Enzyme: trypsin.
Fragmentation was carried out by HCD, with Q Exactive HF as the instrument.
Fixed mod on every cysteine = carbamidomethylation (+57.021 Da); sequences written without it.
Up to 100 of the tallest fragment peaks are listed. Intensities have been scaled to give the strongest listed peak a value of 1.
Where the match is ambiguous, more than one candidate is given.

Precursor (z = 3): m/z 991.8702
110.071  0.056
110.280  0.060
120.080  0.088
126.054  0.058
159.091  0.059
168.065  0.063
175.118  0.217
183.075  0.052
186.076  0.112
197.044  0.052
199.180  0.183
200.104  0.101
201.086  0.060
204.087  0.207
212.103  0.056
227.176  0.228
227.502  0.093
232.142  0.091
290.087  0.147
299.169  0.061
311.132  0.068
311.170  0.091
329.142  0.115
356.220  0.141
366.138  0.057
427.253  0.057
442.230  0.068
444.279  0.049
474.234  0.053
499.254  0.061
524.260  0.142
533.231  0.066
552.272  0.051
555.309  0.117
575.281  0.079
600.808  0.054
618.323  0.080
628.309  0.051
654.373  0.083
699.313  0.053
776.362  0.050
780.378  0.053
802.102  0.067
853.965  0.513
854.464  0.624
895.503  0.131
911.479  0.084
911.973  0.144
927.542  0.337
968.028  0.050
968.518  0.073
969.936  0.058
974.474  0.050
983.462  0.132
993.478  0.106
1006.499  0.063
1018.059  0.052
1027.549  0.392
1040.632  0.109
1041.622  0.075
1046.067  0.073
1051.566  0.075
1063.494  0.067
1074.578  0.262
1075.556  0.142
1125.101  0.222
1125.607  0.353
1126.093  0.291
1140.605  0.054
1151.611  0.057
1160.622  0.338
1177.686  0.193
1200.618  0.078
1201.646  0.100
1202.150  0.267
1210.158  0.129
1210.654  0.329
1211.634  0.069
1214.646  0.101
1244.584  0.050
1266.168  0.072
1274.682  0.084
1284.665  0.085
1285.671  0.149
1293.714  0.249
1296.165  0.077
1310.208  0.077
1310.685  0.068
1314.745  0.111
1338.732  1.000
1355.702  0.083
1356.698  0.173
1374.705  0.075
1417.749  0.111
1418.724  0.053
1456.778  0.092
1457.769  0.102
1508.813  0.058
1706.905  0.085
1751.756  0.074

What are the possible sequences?
#1 LLEAQVATGGVIDPTGHHHLPMLVALQR, 99%

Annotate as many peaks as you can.
110.071 = Imm-H | 175.118 = y1 | 199.180 = a2 | 227.176 = b2 | 299.169 = int AQV | 356.220 = b3 | 427.253 = b4 | 442.230 = int LEAQ | 555.309 = b5 | 654.373 = b6 | 853.965 = y15 2+ | 854.464 = y15 2+ M+1 | 911.479 = y16 2+ | 911.973 = y16 2+ M+1 | 927.542 = y8 | 968.028 = y17 2+ | 1040.632 = y9 | 1046.067 = y19 2+ | 1074.578 = y20 2+ | 1125.101 = y21 2+ | 1125.607 = y21 2+ M+1 | 1151.611 = y22-H2O 2+ | 1160.622 = y22 2+ | 1177.686 = y10 | 1201.646 = y23-NH3 2+ | 1202.150 = y23-NH3 2+ M+1 | 1210.158 = y23 2+ | 1210.654 = y23 2+ M+1 | 1314.745 = y11 | 1508.813 = y13 | 1706.905 = y15

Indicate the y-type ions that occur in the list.
y1, y8, y9, y10, y11, y13, y15, y16, y17, y19, y20, y21, y22 and y23.

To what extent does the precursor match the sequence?
-4.4 ppm, based on a calculated m/z of 991.8746.

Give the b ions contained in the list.
b2, b3, b4, b5 and b6.

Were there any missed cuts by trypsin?
The peptide contains none.